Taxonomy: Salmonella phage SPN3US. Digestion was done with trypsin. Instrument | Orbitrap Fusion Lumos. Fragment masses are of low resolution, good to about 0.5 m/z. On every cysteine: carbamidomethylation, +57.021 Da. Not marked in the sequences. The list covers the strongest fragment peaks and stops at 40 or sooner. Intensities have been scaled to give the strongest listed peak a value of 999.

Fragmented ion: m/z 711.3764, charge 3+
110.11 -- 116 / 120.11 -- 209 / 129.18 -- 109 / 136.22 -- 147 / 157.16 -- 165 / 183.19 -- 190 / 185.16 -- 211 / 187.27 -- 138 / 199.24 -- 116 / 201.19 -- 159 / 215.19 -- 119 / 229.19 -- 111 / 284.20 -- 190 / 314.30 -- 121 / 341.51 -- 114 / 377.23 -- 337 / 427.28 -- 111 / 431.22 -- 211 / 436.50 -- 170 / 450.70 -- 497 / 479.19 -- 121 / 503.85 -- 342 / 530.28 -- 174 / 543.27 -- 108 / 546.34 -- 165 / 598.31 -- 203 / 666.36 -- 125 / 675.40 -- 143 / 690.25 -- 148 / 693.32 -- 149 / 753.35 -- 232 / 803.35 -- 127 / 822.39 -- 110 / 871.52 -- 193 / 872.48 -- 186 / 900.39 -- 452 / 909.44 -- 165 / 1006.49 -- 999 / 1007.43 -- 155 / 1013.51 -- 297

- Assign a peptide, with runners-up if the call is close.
  PIPNM(+15.99)LAM(+15.99)LLPSFEATNLK
Posterior probability: 0.99

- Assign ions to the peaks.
  546.34: y_5
675.40: y_6
822.39: y_7
909.44: y_8
1006.49: y_9
503.85: y_9²⁺
690.25: y_12²⁺
753.35: b_7
377.23: b_7²⁺
900.39: b_8
450.70: b_8²⁺
1013.51: b_9
183.19: a_2
120.11: Imm-F
1007.43: y_9 M+1

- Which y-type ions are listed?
  y5, y6, y7, y8, y9 and y12.

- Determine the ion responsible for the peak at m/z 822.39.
  The ion y_7 gives the peak at m/z 822.39; it corresponds to the last 7 residues (FEATNLK), charge 1+.

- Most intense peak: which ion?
  m/z 1006.49 is assigned as y_9, that is, the last 9 residues (PSFEATNLK), charge 1+.